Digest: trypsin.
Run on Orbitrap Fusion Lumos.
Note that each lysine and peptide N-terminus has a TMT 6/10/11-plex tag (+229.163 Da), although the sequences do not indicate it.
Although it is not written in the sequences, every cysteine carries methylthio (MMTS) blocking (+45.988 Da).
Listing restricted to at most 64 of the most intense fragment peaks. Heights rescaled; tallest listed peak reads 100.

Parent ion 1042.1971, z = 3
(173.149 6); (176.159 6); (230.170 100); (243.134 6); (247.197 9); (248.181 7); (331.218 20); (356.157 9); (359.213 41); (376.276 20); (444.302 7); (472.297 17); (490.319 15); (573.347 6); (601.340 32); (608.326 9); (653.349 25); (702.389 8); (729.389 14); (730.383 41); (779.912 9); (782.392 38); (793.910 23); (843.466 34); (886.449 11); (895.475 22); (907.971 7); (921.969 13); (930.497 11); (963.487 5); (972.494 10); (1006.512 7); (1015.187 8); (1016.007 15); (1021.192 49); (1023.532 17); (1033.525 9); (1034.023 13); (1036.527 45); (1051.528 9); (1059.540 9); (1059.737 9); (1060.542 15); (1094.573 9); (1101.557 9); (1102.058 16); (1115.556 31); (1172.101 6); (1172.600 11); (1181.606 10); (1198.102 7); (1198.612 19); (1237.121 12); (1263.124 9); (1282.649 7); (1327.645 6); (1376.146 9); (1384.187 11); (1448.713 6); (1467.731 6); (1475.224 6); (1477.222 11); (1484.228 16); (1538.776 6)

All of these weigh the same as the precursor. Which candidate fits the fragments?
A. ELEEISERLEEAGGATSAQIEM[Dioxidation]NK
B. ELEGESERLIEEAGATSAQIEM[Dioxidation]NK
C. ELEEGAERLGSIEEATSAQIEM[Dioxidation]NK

A fits best.

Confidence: 0.90
Interpreted peaks: tag ion at 230.170; int(LE) at 243.134; a1 at 331.218; b1 at 359.213; y1 at 376.276; a2 at 444.302; b2 at 472.297; y2 at 490.319; a3 at 573.347; b3 at 601.340; b8^2 at 608.326; y3 at 653.349; a4 at 702.389; b10^2 at 729.389; b4 at 730.383; y4 at 782.392; b11^2 at 793.910; b5 at 843.466; b14^2 at 886.449; y5 at 895.475; b15^2 at 921.969; b6 at 930.497; b16-H2O^2 at 963.487; b16^2 at 972.494; y6-NH3 at 1006.512; b17^2 at 1016.007; y6 at 1023.532; y17^2 at 1033.525; y17^2 13C at 1034.023; prec-NH3^3 at 1036.527; b18^2 at 1051.528; b7 at 1059.540; y7 at 1094.573; b19^2 at 1115.556; b20^2 at 1172.101; b20^2 13C at 1172.600; y8 at 1181.606; y20^2 at 1198.102; b8-NH3 at 1198.612; y9 at 1282.649; y12 at 1467.731; y13 at 1538.776